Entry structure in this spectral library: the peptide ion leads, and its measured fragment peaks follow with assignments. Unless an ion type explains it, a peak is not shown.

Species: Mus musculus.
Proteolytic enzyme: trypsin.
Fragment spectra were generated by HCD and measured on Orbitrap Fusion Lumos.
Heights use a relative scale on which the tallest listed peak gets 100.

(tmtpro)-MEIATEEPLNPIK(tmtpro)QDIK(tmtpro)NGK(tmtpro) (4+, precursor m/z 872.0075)
102.055 -> 10 "imm E"; 305.215 -> 30 "tag ion"; 325.187 -> 25 "internal PLN"; 360.141 -> 6 "internal TEE"; 408.259 -> 6 "a1+"; 436.255 -> 26 "b1+"; 451.320 -> 25 "y1+"; 508.342 -> 100 "y2+";
565.297 -> 55 "b2+"; 643.447 -> 5 "internal PIK(tmtpro)"; 650.384 -> 7 "a3+"; 661.421 -> 5 "internal DIK(tmtpro)"; 678.381 -> 54 "b3+"; 749.420 -> 51 "b4+"; 832.457 -> 15 "b5-H2O+"; 850.468 -> 23 "b5+";
886.534 -> 10 "internal PIK(tmtpro)QD"; 955.223 -> 6 "b17+++"; 961.500 -> 11 "b6-H2O+"; 979.511 -> 41 "b6+"; 1080.554 -> 9 "a7+"; 1108.553 -> 88 "b7+"; 1159.634 -> 6 "b15++"; 1160.133 -> 12 "b15++ isotope";
1318.683 -> 9 "b9+"; 1432.736 -> 12 "b10+"
Confidence: highly likely, 90%